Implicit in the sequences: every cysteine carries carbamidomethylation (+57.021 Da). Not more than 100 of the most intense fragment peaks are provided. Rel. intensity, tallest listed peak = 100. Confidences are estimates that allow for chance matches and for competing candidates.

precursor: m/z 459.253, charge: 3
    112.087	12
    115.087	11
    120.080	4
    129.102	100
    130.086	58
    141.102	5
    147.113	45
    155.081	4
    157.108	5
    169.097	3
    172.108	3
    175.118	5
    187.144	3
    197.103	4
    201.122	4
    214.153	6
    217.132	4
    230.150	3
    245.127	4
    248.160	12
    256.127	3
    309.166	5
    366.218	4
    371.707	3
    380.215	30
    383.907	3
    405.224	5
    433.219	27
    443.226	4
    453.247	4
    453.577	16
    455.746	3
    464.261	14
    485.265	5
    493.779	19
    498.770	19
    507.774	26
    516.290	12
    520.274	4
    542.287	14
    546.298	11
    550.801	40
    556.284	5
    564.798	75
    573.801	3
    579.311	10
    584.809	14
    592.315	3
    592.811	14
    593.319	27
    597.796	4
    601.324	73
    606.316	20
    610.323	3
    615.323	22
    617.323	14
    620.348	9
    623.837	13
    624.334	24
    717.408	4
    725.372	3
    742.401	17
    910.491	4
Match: RFELGRPASNTK, high, 99%
Theoretical neutral mass: 1374.7368 Da; Intensity explained: 70%; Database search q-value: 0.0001; Species: Dreissena polymorpha
Marked peaks:
ion	m/z
immonium R-NH3	112.09
immonium F	120.08
y1-H2O	129.10
y1-NH3	130.09
internal-PA-CO	141.10
y1	147.11
internal-PA	169.10
y2-H2O	230.15
y2	248.16
internal-PAS	256.13
y6²⁺	309.17
b6-NH3²⁺	371.71
b6²⁺	380.22
a3	405.22
b3	433.22
precursor-H2O³⁺	453.25
precursor-NH3³⁺	453.58
b8-NH3²⁺	455.75
b8²⁺	464.26
b9-H2O²⁺	498.77
b9²⁺	507.77
y5	520.27
b4	546.30
b10-NH3²⁺	556.28
b10²⁺	564.80
y11-H2O²⁺	601.32
b11-H2O²⁺	606.32
y11²⁺	610.32
b11²⁺	615.32
y6	617.32
b6-NH3	742.40
b8-NH3	910.49

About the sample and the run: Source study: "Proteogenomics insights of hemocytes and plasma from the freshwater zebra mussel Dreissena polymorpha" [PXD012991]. Species: Dreissena polymorpha. Peptides were generated by digestion with trypsin. Data acquired on Q Exactive.